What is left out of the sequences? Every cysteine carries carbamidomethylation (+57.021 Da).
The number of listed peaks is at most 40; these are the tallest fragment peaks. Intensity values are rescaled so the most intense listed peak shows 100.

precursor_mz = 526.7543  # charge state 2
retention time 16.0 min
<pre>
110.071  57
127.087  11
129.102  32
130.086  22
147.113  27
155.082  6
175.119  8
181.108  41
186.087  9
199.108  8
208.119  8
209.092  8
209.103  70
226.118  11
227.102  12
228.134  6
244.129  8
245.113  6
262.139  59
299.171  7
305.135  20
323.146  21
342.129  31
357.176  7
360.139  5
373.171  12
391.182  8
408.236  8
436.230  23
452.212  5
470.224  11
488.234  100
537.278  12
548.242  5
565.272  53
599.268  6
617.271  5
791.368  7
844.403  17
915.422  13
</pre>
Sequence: HANLEPEDK (prob. 99%)
PTMs: none
Formula: C44H69N13O17
Calculated mass: 1051.4934 Da
Organism: Homo sapiens
Order not fixed by the main ion series: H1-A2
Assigned peaks: immonium H (110.071), y1-H2O (129.102), y1-NH3 (130.086), y1 (147.113), a2 (181.108), internal-AN (186.087), internal-EP-CO (199.108), internal-EP-H2O (209.092), b2 (209.103), internal-EP (227.102), internal-NL (228.134), y2-H2O (244.129), y2-NH3 (245.113), y2 (262.139), internal-ANL (299.171), b3-H2O (305.135), b3 (323.146), internal-PED (342.129), internal-NLE (357.176), y3-H2O (373.171), y3 (391.182), a4 (408.236), b4 (436.230), y4-H2O (470.224), y4 (488.234), a5 (537.278), b5-NH3 (548.242), b5 (565.272), y5-H2O (599.268), y5 (617.271), b7 (791.368), y7 (844.403)

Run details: The origin of the sample is Homo sapiens. Conditions of this sample: clinical group: histologically normal; time: adult; material: ovary; extract: basic reversed-phase peptide fractionation; method: basic reversed-phase fractionation, LTQ Orbitrap Elite; fraction: 09. The fragments were produced by HCD.